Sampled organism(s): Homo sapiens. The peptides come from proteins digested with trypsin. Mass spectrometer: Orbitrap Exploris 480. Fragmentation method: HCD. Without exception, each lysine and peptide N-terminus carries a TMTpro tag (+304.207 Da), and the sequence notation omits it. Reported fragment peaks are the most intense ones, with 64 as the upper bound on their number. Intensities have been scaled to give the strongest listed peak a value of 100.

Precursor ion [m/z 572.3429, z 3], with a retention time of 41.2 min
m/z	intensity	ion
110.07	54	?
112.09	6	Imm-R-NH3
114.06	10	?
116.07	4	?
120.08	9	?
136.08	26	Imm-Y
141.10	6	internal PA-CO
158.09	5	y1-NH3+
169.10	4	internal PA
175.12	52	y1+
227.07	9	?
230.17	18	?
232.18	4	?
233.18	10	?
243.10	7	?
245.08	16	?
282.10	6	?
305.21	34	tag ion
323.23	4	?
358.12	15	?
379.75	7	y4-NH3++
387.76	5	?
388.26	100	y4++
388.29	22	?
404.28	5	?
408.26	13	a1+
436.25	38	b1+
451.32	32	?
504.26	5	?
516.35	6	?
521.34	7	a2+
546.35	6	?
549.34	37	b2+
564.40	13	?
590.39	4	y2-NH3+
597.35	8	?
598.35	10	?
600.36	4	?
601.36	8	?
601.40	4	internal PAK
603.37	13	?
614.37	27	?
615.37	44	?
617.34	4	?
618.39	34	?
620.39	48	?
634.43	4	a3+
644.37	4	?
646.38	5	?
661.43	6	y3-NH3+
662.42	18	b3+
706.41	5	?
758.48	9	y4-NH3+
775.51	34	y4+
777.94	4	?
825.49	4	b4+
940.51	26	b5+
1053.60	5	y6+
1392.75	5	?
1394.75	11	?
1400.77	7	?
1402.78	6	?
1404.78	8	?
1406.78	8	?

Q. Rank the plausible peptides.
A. MLIYDPAKR (firm, 99%)

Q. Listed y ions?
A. y1, y4 and y6.

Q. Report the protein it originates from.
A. Cyclin-dependent kinase 1 (CDK1, P06493), residues 267 to 275.